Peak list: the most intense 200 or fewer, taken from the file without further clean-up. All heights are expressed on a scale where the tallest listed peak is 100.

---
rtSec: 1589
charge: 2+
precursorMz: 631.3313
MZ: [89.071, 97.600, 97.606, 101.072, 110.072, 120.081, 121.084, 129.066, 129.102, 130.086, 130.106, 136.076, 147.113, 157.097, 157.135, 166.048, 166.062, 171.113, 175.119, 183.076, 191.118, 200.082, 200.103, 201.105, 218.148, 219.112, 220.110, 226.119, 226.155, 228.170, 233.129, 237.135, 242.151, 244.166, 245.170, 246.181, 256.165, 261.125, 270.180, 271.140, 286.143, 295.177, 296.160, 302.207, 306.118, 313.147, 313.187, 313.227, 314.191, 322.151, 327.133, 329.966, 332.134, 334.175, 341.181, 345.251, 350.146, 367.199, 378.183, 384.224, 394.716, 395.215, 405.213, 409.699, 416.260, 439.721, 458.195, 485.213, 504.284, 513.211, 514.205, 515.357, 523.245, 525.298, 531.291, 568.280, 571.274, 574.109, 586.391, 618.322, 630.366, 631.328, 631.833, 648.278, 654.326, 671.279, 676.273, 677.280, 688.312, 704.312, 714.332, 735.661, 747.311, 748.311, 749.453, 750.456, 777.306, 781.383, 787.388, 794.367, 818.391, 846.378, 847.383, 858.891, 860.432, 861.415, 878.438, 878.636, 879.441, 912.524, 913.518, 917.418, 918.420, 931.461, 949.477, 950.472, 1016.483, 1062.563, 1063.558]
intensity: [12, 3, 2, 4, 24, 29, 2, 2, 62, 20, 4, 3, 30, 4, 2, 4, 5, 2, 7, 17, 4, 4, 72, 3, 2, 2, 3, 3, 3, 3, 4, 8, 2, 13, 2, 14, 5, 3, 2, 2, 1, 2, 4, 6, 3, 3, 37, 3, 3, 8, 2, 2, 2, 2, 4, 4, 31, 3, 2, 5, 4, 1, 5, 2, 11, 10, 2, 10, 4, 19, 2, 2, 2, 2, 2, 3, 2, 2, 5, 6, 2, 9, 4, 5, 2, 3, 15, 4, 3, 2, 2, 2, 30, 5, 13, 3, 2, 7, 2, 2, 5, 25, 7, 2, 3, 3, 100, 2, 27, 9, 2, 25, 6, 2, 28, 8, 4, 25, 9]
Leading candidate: [Gln->pyro-Glu]-QTHYYAVAVVK
Match probability: 98%
Modified residues: cyclisation to pyroglutamate on the N-terminus; Formula: C60H88N14O16; Error: -1.8 ppm; Bond coverage: 9 of 10; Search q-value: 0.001; Measured neutral mass: 1260.648 Da; Stretches of unproven order: Q1-T2
Fragment annotation: Imm-Q at 101.07; Imm-H at 110.07; y1-H2O at 129.10; y1-NH3 at 130.09; y1-H2O 13C at 130.11; Imm-Y at 136.08; y1 at 147.11; y2-H2O at 228.17; internal AVA at 242.15; y2 at 246.18; internal VAV at 270.18; a3 at 322.15; b3-H2O at 332.13; internal YAV at 334.18; y3 at 345.25; b3 at 350.15; internal YAVA at 405.21; a4 at 485.21; b4 at 513.21; y5 at 515.36; y9++ at 525.30; y6 at 586.39; precursor++ at 631.33; precursor++ 13C at 631.83; a5 at 648.28; b5 at 676.27; b5 13C at 677.28; b6 at 747.31; b6 13C at 748.31; y7 at 749.45; y7 13C at 750.46; b7 at 846.38; b7 13C at 847.38; y8 at 912.52; b8 at 917.42; b8 13C at 918.42; b9 at 1016.48
Apparently also in the isolation window: AQLAPYSDQLR (2+, m/z 631.33): y1 at 175.12; b2 at 200.10; b3 at 313.19; b4 at 384.22; y3 at 416.26; y4 at 531.29; y5 at 618.32; y6 at 781.38; y7 at 878.44; y8 at 949.48; y9 at 1062.56

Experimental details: The sample analysed here came from Ursus arctos arctos. Experimental condition: material: blood plasma (EDTA); extract: 50K MWCO filter permeate. Digestion was done with trypsin. Spectra from Q Exactive HF, fragmentation method HCD.